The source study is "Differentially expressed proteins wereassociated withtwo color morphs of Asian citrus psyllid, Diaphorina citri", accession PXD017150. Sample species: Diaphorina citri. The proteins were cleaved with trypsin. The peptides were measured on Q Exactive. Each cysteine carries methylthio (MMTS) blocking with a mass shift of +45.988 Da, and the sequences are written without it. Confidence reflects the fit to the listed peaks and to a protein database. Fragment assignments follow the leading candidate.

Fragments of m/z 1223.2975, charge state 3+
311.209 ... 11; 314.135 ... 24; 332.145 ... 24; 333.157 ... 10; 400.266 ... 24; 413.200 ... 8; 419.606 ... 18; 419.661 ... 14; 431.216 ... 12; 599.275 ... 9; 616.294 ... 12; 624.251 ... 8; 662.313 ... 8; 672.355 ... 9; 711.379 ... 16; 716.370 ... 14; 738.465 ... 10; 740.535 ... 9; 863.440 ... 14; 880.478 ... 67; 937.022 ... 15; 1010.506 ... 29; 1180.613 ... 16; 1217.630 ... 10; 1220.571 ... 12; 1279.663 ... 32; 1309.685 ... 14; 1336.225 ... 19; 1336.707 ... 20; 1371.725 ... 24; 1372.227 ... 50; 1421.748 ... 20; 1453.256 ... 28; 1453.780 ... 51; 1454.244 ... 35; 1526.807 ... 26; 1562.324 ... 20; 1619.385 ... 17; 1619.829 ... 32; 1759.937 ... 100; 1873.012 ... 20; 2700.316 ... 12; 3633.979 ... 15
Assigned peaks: y_3 at 400.266, y_6 at 716.370, y_7 at 863.440, y_8 at 1010.506, y_10 at 1180.613, y_12 at 1421.748, y_12^2+ at 711.379, y_16 at 1759.937, y_16^2+ at 880.478, y_17 at 1873.012, y_17^2+ at 937.022, y_23^2+ at 1279.663, y_24^2+ at 1336.225, y_25^2+ at 1371.725, y_26^2+ at 1453.256, y_27^2+ at 1526.807, y_28^2+ at 1562.324, b_3 at 332.145, b_4 at 431.216, b_6 at 616.294, b_3-H2O at 314.135, b_4-H2O at 413.200, b_6-NH3 at 599.275, parent-NH3^3+ at 1217.630, NAF internal at 333.157, y_25^2+ isotope at 1372.227
Match: TTEVNAFYALNENSIQLPAGILQGIFFSNDRPK 99%
Modified residues: none
Calculated monoisotopic mass: 3666.8682 Da
Intensity explained: 69%
Bonds covered: 16 of 32
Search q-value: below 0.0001
Protein: Neprilysin-2-like (LOC103516775, A0A1S3DE08)
Position in protein: 502-534
Precursor neutral mass: 3666.871 Da